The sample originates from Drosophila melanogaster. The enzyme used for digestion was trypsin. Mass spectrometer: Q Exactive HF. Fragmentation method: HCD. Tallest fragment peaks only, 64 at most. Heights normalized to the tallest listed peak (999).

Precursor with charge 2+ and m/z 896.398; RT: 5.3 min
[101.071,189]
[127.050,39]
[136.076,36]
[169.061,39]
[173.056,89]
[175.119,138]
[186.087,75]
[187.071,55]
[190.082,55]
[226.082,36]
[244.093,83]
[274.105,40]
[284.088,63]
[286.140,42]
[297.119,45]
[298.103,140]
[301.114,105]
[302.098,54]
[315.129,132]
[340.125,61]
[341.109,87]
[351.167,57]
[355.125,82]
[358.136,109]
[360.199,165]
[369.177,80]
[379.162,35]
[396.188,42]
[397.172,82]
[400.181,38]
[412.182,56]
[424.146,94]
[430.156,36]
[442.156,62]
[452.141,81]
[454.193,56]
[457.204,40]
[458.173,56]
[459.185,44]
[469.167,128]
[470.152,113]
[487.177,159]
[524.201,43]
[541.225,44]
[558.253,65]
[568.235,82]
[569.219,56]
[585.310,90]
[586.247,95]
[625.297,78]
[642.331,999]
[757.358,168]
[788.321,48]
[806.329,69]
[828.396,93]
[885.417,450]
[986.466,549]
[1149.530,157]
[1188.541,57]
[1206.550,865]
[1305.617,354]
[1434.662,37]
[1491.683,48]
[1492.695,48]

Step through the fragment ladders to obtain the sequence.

The neutral mass is 1790.781 Da for the 2+ precursor at m/z 896.398.

y series, reading in from the C-terminus, initial value water plus a proton (19.018):
y1 175.119: +156.101 = R
y3 360.199: +185.080 = a gap that could be A + N, or G + Q
y5 585.310: +225.111 = a gap that could be P + Q
y6 642.331: +57.021 = G
y7 757.358: +115.027 = D
y8 828.396: +71.038 = A
y9 885.417: +57.021 = G
y10 986.466: +101.049 = T
y11 1149.530: +163.064 = Y
y12 1206.550: +57.020 = G
y13 1305.617: +99.067 = V
y14 1434.662: +129.045 = E
y15 1491.683: +57.021 = G
Whole peptide (MH+) minus the last y ion: 300.11 = a gap that could be H + Y, or N + W

Start at 1.007 (a proton) and follow the b series from the N-terminus:
b2 173.056: +172.049 = a gap that could be D + G
b3 301.114: +128.058 = Q
b4 358.136: +57.022 = G
b5 487.177: +129.041 = E
b6 586.247: +99.070 = V
b8 806.329: +220.082 = a gap that could be G + Y

Reading, N- to C-terminus: [172.049]QGEVGYTGADG[225.111][185.080]R (unresolved stretches are given as masses).

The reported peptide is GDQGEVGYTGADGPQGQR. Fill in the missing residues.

172.049: GD, 172.048 by calculation
225.111: PQ, 225.111 by calculation
185.080: GQ, 185.080 by calculation
Whole peptide: calculated 1790.782 Da, measured 1790.781.

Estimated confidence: near certain, 99%
Fragment ions: 101.071 is immonium Q | 136.076 is immonium Y | 169.061 is int. GE-H2O | 173.056 is b2 | 175.119 is y1 | 186.087 is int. QG | 187.071 is int. GE | 244.093 is int. DQ | 284.088 is b3-NH3 | 286.140 is int. GEV | 297.119 is int. QGE-H2O | 301.114 is b3 | 315.129 is int. QGE | 340.125 is b4-H2O | 341.109 is b4-NH3 | 358.136 is b4 | 360.199 is y3 | 379.162 is int. GYTG | 430.156 is int. DQGE | 459.185 is a5 | 469.167 is b5-H2O | 470.152 is b5-NH3 | 487.177 is b5 | 558.253 is a6 | 568.235 is b6-H2O | 569.219 is b6-NH3 | 585.310 is y5 | 586.247 is b6 | 642.331 is y6 | 757.358 is y7 | 788.321 is b8-H2O | 806.329 is b8 | 828.396 is y8 | 885.417 is y9 | 986.466 is y10 | 1149.530 is y11 | 1188.541 is y12-H2O | 1206.550 is y12 | 1305.617 is y13 | 1434.662 is y14 | 1491.683 is y15 | 1492.695 is y15+i